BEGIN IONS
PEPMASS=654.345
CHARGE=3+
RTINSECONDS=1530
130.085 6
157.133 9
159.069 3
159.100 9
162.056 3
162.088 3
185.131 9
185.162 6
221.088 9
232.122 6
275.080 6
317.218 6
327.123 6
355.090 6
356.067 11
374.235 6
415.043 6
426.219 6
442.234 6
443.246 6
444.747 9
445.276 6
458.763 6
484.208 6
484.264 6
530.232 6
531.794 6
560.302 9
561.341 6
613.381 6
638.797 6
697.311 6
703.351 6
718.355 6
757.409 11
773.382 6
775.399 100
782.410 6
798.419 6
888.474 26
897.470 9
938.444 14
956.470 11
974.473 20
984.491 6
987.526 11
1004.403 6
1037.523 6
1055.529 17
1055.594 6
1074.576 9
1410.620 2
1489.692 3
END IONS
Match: AIGEIASSASSVIGSADAGAVK (very likely, 90%)
Modified residues: none
Chemical formula: C82H141N23O32
Share of listed intensity explained: 51%
Stretches of unproven order: A1-I2, G3-S10, G14-A16, A20-K22
Labelled peaks:
317.218	y3
374.235	y4
445.276	y5
560.302	y6
775.399	y9
888.474	y10
444.747	y10²⁺
1074.576	y12
185.131	b2
974.473	b11
130.085	y1-NH3
782.410	b9-H2O
956.470	b11-H2O
1055.529	b12-H2O
157.133	a2

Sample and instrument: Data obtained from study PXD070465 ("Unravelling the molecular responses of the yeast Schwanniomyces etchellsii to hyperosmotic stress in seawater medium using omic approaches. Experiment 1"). The sample: organism: Schwanniomyces etchellsii; strain: CECT 11406; material: yeast cells. Digested with trypsin. The spectra were recorded on TripleTOF 6600+.